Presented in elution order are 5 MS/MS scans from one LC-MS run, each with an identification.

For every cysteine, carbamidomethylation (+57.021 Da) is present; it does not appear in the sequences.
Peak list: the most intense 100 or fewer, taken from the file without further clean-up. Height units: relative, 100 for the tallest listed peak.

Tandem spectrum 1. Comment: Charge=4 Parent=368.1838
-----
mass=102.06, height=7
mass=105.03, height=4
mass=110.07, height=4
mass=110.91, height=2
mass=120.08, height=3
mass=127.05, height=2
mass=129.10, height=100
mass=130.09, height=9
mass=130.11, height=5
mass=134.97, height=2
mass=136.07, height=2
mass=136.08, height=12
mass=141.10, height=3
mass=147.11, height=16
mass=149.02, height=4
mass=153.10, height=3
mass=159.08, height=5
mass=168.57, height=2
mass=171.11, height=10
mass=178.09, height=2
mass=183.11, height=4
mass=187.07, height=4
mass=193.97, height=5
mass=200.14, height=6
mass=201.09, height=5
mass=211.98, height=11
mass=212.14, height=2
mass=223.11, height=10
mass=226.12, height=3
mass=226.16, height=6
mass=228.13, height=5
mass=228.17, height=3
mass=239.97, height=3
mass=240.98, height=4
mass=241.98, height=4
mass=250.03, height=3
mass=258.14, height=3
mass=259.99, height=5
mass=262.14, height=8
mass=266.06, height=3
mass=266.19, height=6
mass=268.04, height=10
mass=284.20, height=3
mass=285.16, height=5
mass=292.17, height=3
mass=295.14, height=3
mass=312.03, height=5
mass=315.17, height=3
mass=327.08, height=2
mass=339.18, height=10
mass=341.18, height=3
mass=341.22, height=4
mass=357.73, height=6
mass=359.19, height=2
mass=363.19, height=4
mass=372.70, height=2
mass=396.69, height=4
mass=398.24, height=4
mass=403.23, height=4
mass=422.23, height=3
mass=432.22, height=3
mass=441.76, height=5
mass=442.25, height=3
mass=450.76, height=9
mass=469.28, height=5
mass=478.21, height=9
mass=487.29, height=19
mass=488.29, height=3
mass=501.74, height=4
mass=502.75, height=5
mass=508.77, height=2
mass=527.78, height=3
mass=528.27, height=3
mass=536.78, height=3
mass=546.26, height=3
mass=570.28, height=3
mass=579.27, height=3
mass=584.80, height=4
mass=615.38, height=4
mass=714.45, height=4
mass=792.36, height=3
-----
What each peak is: 147.11: y1; 363.19: y3; 478.21: y4; 339.18: y6++; 792.36: y7; 396.69: y7++; 546.26: y10++; 579.27: b5; 129.10: y1-H2O; 130.09: y1-NH3; 258.14: y2-H2O; 295.14: y5-NH3++; 501.74: y9-H2O++; 432.22: b4-H2O; 223.11: a2; 315.17: internal-DAK; 102.06: E immonium; 136.08: Y immonium; 130.11: y1-H2O M+1
Proposed sequence: SYKAEVDAKDSEK
Chance of being right: 99%
Runners-up: none close

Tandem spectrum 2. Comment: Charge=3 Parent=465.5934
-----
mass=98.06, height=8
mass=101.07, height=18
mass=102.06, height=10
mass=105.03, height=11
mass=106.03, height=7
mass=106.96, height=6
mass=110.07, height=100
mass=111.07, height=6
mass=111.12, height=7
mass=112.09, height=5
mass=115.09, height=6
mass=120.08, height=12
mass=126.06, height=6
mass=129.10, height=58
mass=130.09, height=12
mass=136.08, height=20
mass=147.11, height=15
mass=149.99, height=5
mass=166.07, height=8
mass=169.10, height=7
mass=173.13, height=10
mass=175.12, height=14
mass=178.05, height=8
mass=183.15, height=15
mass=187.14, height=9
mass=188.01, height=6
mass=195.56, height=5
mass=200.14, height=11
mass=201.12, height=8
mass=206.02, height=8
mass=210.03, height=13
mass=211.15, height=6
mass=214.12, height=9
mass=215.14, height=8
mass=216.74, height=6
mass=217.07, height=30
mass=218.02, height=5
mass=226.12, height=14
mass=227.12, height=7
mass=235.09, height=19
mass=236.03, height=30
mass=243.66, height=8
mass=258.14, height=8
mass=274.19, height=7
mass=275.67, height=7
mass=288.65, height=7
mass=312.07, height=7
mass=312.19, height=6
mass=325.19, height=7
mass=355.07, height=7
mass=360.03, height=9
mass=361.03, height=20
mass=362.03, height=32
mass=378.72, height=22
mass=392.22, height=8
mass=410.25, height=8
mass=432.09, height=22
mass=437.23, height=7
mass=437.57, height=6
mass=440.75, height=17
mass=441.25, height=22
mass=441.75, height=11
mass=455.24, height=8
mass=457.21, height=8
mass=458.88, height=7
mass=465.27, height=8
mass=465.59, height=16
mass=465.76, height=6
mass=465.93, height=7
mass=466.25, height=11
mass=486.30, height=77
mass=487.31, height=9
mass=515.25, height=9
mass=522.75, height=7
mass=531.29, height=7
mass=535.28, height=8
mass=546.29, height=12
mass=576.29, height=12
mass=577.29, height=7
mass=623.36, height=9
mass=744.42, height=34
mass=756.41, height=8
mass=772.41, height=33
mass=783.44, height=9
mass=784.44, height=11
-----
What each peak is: 175.12: y1; 486.30: y4; 243.66: y4++; 623.36: y5; 312.19: y5++; 410.25: y7++; 576.29: b5; 288.65: b5++; 772.41: b7; 455.24: b8++; 744.42: a7; 465.59: precursor+++; 110.07: H immonium; 112.09: R-NH3 immonium; 120.08: F immonium; 111.07: H immonium M+1; 465.93: precursor+++ M+1; 487.31: y4 M+1; 577.29: b5 M+1
Proposed sequence: FRNTGPVHPLTR
Chance of being right: 90%
Runners-up: none close

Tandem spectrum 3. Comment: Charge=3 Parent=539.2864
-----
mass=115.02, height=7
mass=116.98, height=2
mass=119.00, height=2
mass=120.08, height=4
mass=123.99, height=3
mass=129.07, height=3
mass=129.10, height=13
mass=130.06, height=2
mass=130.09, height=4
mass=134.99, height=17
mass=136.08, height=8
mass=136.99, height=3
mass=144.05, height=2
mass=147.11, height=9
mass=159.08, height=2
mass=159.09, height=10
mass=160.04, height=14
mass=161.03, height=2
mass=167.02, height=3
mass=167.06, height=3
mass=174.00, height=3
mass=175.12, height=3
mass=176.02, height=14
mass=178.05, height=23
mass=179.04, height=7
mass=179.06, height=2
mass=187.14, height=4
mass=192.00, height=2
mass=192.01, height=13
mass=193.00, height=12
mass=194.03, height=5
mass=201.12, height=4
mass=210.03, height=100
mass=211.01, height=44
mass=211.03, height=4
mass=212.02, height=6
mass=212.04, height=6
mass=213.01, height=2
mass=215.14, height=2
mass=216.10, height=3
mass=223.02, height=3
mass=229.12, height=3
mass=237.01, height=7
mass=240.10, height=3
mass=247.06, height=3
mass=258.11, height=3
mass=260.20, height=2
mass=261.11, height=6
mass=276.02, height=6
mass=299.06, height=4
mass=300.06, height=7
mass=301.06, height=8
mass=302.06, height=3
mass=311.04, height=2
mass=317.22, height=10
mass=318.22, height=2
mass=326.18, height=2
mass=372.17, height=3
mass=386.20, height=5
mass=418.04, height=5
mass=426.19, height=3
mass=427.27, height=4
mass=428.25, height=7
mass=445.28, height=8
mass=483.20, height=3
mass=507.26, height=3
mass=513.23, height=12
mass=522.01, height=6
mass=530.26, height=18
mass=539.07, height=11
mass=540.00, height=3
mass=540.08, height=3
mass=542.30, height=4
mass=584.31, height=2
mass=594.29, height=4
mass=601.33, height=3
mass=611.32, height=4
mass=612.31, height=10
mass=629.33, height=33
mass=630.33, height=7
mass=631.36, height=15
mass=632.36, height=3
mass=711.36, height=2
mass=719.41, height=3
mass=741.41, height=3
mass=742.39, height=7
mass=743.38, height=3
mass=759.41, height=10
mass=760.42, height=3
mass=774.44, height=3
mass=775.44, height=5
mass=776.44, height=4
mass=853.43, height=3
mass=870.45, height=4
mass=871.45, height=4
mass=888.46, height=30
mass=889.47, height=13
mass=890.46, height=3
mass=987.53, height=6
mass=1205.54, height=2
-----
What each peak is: 147.11: y1; 260.20: y2; 317.22: y3; 445.28: y4; 631.36: y5; 759.41: y6; 888.46: y7; 987.53: y8; 530.26: b5; 629.33: b6; 129.10: y1-H2O; 130.09: y1-NH3; 427.27: y4-H2O; 428.25: y4-NH3; 742.39: y6-NH3; 870.45: y7-H2O; 513.23: b5-NH3; 611.32: b6-H2O; 612.31: b6-NH3; 711.36: b7-NH3; 372.17: internal-WQG; 386.20: internal-ATNV; 159.09: W immonium; 318.22: y3 M+1; 630.33: b6 M+1; 632.36: y5 M+1; 871.45: y7-H2O M+1; 889.47: y7 M+1
Proposed sequence: DKATNVVEQWQGLK
Chance of being right: 99%
Runners-up: none close

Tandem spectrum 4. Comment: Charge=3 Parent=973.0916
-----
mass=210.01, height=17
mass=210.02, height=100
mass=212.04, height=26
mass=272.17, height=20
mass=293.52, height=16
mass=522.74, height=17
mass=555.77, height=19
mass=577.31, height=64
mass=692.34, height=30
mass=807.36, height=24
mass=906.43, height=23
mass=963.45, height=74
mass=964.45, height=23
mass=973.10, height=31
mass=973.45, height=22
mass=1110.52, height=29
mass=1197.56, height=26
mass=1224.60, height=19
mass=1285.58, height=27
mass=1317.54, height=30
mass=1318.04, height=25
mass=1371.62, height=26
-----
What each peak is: 272.17: y2; 577.31: y5; 692.34: y6; 807.36: y7; 906.43: y8; 963.45: y9; 1110.52: y10; 555.77: y10++; 1197.56: y11; 1371.62: y13; 1317.54: y25++; 973.10: precursor+++; 964.45: y9 M+1; 1318.04: y25++ M+1
Proposed sequence: LGLGGDDDDTKQDDTSSSFGVDDGFTPR
Chance of being right: 90%
Runners-up: none close

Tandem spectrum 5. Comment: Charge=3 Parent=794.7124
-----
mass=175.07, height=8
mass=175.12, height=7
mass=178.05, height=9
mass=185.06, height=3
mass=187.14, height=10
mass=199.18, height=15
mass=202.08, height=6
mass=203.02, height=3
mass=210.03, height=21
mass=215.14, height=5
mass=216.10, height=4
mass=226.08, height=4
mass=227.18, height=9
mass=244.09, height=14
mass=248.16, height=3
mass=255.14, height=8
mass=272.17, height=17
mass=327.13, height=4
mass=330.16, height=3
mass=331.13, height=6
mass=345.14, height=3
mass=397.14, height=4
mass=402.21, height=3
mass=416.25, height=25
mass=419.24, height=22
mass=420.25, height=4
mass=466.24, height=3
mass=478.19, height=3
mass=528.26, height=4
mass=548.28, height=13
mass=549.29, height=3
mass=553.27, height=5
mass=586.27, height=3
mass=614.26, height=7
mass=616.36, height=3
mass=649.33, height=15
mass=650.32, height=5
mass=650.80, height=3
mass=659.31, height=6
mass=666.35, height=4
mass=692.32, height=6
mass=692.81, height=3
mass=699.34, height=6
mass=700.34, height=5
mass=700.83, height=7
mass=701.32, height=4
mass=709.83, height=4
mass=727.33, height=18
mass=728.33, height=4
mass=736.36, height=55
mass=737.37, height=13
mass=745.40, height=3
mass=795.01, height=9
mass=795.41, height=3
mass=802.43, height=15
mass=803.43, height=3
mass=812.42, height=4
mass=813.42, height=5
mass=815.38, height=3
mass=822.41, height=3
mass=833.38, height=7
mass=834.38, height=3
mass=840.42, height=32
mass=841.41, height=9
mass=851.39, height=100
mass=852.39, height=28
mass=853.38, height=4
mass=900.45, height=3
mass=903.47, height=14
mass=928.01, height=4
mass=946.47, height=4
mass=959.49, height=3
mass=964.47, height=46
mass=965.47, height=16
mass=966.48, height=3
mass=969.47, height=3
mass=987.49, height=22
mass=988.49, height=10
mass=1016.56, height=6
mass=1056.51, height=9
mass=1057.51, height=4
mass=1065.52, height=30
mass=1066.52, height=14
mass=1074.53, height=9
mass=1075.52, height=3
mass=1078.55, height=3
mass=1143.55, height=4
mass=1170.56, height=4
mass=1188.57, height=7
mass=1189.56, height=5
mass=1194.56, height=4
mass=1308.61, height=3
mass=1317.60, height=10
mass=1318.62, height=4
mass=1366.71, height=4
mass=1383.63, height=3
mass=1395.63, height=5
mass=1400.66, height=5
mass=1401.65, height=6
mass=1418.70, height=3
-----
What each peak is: 175.12: y1; 272.17: y2; 419.24: y3; 548.28: y4; 649.33: y5; 736.36: y6; 851.39: y7; 964.47: y8; 1065.52: y9; 1194.56: y10; 1308.61: y11; 1395.63: y12; 175.07: b2; 614.26: b7; 727.33: b8; 840.42: b9; 987.49: b10; 1074.53: b11; 1188.57: b12; 1317.60: b13; 659.31: b13++; 709.83: b14++; 255.14: y2-NH3; 402.21: y3-NH3; 833.38: y7-H2O; 946.47: y8-H2O; 244.09: b3-H2O; 822.41: b9-H2O; 969.47: b10-H2O; 1056.51: b11-H2O; 1170.56: b12-H2O; 586.27: b12-NH3++; 650.80: b13-NH3++; 1400.66: b14-H2O; 700.83: b14-H2O++; 815.38: b16-NH3++; 699.34: a8; 812.42: a9; 959.49: a10; 187.14: internal-TL-CO; 199.18: internal-LL-CO; 202.08: internal-SN; 215.14: internal-TL; 216.10: internal-GGT; 227.18: internal-LL; 327.13: internal-NET-H2O; 330.16: internal-TLD; 331.13: internal-SNE; 345.14: internal-NET; 478.19: internal-FSNE; 420.25: y3 M+1; 549.29: y4 M+1; 700.34: a8 M+1; 728.33: b8 M+1; 737.37: y6 M+1; 834.38: y7-H2O M+1; 852.39: y7 M+1; 965.47: y8 M+1; 988.49: b10 M+1; 1057.51: b11-H2O M+1; 1066.52: y9 M+1; 1189.56: b12 M+1; 1318.62: b13 M+1; 1401.65: b14-H2O M+1
Proposed sequence: SSSGGTHLLFSNETLDSTEFPR
Chance of being right: 99%
Runners-up: none close

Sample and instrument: Species: Arabidopsis thaliana. Immunoprecipitation and mass spectrometry of Pol IV complexes from Arabidopsis flowers. NRPD1-3xFLAG variants (wild type, CYC to AAA, YPMF to AAAA) were expressed in nrpd1-3 mutants to test association with CLSY proteins. Non-transgenic wild type controls were used for CLSY IPs. Flower tissue immunoprecipitation, methanol/ammonium acetate precipitation, reduction, alkylation, trypsin digestion; Easy-nanoLC-1000 coupled to Q-Exactive Plus, data-dependent acquisition, 160 min gradient. Conditions of this sample: material: flowers, immunoprecipitated. The protease here was trypsin.